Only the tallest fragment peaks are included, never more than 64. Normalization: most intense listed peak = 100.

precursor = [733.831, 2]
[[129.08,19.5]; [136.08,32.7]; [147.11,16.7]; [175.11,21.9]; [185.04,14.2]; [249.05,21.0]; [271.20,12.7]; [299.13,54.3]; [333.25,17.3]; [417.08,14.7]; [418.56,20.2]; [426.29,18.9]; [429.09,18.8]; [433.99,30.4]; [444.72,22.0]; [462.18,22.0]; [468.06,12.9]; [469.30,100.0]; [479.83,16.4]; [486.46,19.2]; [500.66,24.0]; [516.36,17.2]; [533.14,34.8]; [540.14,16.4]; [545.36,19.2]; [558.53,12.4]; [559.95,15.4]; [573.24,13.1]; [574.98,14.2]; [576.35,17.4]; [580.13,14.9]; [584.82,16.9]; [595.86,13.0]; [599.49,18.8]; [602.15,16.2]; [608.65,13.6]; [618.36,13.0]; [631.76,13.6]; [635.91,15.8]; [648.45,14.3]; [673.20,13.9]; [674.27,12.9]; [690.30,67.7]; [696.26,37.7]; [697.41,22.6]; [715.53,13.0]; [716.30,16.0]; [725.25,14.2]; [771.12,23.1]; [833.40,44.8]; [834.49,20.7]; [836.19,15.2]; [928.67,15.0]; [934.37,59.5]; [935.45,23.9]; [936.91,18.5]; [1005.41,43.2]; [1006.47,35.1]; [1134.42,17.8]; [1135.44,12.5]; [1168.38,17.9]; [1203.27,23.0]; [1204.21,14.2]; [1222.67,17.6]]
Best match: K[Acetyl]QYADCPQGMQR
Match probability: 0.95
Chemical formula: C60H95N19O20S2
Calculated monoisotopic mass: 1465.6442 Da
Explained intensity: 29%
Neutral mass: 1465.647 Da
Order not shown by the fragments: K1-Q2, D5-C6, P7-G9, M10-Q11
Peak labels: 136.08 = immonium Y | 175.11 = y1+ | 271.20 = a2+ | 299.13 = b2+ | 433.99 = y3+ | 462.18 = b3+ | 533.14 = b4+ | 584.82 = y10++ | 716.30 = y6+ | 934.37 = y8+ | 935.45 = y8+ 13C | 1005.41 = y9+ | 1006.47 = y9+ 13C | 1168.38 = y10+

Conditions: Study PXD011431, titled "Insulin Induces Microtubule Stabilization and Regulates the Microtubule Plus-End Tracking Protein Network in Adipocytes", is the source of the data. Species listed for the study: Rattus norvegicus and Mus musculus. MS2 resolution: low (0.5 m/z tolerance).